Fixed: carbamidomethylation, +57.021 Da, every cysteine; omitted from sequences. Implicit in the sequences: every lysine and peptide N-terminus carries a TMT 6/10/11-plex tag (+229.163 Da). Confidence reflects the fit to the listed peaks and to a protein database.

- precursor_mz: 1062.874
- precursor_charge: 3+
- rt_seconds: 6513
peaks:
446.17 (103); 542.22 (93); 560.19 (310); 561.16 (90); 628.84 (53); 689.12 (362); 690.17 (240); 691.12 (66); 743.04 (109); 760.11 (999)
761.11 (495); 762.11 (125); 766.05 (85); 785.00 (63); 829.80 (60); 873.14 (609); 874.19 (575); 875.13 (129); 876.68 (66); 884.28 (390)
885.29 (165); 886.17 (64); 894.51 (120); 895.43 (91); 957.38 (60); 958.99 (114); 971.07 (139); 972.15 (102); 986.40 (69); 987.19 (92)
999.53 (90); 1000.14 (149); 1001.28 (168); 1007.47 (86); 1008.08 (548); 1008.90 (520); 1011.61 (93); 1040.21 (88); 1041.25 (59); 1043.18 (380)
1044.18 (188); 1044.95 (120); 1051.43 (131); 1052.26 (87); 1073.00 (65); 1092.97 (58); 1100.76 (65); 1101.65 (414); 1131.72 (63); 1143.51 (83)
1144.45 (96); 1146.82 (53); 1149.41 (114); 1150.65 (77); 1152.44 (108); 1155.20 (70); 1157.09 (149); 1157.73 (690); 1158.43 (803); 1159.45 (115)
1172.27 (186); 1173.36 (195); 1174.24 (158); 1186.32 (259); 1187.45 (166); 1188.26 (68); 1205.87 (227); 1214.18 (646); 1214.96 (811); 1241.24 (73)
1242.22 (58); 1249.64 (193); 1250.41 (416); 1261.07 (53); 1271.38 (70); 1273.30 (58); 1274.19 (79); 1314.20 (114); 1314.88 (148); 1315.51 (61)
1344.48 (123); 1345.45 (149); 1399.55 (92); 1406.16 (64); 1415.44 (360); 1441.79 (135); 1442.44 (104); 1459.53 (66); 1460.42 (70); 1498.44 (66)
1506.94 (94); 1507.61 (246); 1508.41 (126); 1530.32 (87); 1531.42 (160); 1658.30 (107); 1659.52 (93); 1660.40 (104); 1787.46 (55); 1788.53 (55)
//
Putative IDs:
1. ALQDQVSSQSADAQEQVEGLLAENSALR | 0.99
Calculated monoisotopic mass: 3185.6003 Da
Matched intensity: 48%
Cleavages seen: 20 of 27
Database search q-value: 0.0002
Protein match: GRIP1 associated protein 1 (Gripap1, A2AEW8)
Protein's organism: Mus musculus
Neutral mass: 3185.600 Da
Fragment matches: y4 = 446.17; b3 = 542.22; y5 = 560.19; y5+i = 561.16; y6 = 689.12; y7-NH3 = 743.04; y7 = 760.11; y7+i = 761.11; b5 = 785.00; b14(2+) = 829.80; y8 = 873.14; b6 = 884.28; b6+i = 885.29; b15(2+) = 894.51; y18(2+) = 957.38; y9 = 986.40; y19(2+) = 1001.28; b17(2+) = 1008.08; b8-H2O = 1040.21; y10 = 1043.18; y10+i = 1044.18; b19(2+) = 1100.76; y22(2+) = 1152.44; b20(2+) = 1157.73; y11 = 1172.27; b9 = 1186.32; b9+i = 1187.45; b21(2+) = 1214.18; b22(2+) = 1249.64; y12 = 1271.38; b10 = 1273.30; b23(2+) or y25-H2O(2+) = 1314.20; b11 = 1344.48; y13 = 1399.55; b12-NH3 = 1442.44; b12 = 1459.53; b12+i = 1460.42; b27(2+) = 1506.94; b13 = 1530.32; b15 = 1787.46; b15+i = 1788.53

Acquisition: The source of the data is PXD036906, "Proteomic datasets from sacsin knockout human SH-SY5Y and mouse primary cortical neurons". The sample analysed here came from Mus musculus. The enzyme used for digestion was trypsin. Spectra were acquired by CID fragmentation. Fragment m/z values are accurate only to about 0.5.